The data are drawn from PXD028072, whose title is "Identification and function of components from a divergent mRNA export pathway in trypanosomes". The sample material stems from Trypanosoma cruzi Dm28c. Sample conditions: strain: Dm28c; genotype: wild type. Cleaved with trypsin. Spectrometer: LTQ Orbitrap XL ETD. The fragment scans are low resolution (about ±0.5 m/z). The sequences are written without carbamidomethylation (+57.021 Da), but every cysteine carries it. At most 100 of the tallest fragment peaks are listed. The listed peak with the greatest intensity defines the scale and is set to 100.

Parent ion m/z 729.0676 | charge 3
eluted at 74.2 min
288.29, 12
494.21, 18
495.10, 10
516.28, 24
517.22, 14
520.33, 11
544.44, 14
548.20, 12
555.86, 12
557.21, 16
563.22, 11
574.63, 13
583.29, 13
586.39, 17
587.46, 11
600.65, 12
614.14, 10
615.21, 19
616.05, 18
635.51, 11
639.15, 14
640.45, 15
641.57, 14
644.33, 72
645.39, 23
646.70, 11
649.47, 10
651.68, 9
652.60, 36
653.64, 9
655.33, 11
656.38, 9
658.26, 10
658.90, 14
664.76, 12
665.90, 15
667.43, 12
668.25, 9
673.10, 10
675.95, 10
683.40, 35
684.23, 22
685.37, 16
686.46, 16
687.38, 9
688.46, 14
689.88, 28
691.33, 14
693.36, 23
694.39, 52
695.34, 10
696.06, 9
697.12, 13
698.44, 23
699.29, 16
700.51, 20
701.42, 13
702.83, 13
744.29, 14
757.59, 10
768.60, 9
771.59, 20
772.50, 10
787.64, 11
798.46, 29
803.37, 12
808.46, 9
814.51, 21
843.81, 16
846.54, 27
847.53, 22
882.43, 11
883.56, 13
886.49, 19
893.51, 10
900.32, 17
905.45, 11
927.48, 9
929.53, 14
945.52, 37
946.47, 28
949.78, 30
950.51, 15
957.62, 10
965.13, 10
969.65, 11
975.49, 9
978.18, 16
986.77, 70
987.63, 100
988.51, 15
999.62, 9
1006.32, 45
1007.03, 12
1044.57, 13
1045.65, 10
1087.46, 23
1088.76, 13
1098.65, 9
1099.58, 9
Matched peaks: 516.28 (y4); 644.33 (y5 +Q); 814.51 (y7 +GI); 929.53 (y8 +D); 1087.46 (y10 +TG); 544.44 (y10²⁺); 694.39 (y13²⁺ +SNV); 808.46 (y15²⁺ +EV); 986.77 (y18²⁺ +PIF); 798.46 (b7); 999.62 (b9 +SN); 1098.65 (b10 +V); 686.46 (b13²⁺ +TGD); 771.59 (b15²⁺ +GI); 949.78 (b18²⁺ +QDL); 1006.32 (b19²⁺ +I); 645.39 (y5 iso1)
Call: IVPIFEVSNVTGDGIQDLIR
P(correct): 0.99
PTMs: none; Chemical formula: C98H161N25O31; Share of listed intensity explained: 27%; Backbone bonds with an ion: 11 of 19; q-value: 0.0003; Source protein: GTP-binding elongation factor Tu family (TCDM_07197, V5BF52); Protein positions: 582-601; Precursor neutral mass: 2184.181 Da